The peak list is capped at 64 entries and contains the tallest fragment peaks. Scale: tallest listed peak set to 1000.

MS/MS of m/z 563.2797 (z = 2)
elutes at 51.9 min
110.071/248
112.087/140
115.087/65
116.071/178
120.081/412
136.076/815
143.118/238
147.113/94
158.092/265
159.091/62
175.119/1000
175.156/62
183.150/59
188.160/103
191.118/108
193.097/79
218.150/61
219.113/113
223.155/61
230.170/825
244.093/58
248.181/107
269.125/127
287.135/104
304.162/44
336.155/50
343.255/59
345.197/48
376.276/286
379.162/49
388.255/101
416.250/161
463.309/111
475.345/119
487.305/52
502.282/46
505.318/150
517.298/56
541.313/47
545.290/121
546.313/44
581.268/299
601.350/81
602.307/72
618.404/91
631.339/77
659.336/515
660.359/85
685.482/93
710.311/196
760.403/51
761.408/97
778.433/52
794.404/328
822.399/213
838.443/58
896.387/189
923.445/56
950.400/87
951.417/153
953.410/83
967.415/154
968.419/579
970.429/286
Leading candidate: (+229.16)-WEGGYER
Chance of being right: 99%
Formula: C48[13C]4H73N12[15N]O15 | Explained intensity: 50% | Cleavages seen: 5 of 6 | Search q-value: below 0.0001 | Order not shown by the fragments: none
Fragment assignments: 112.087 (R-17 immonium) | 136.076 (Y immonium) | 158.092 (y1-17) | 159.091 (W immonium) | 175.119 (y1) | 230.170 (tag ion) | 244.093 (int EGG) | 287.135 (y2-17) | 304.162 (y2) | 388.255 (a1) | 416.250 (b1) | 517.298 (a2) | 545.290 (b2) | 581.268 (y5) | 631.339 (a4) | 659.336 (b4) | 710.311 (y6) | 794.404 (a5) | 822.399 (b5)

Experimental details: The origin of the sample is Homo sapiens. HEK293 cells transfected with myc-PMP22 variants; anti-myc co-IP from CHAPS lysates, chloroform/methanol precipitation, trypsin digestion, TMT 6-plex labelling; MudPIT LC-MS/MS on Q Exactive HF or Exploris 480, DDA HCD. Experimental condition: strain: HEK293; material: cell lysate; treatment: anti-myc co-immunoprecipitation (PMP22 bait); extract: anti-myc immunoprecipitate; method: TMT 6-plex, MudPIT LC-MS/MS. Protein digestion was performed with trypsin. Fragmentation was done with HCD.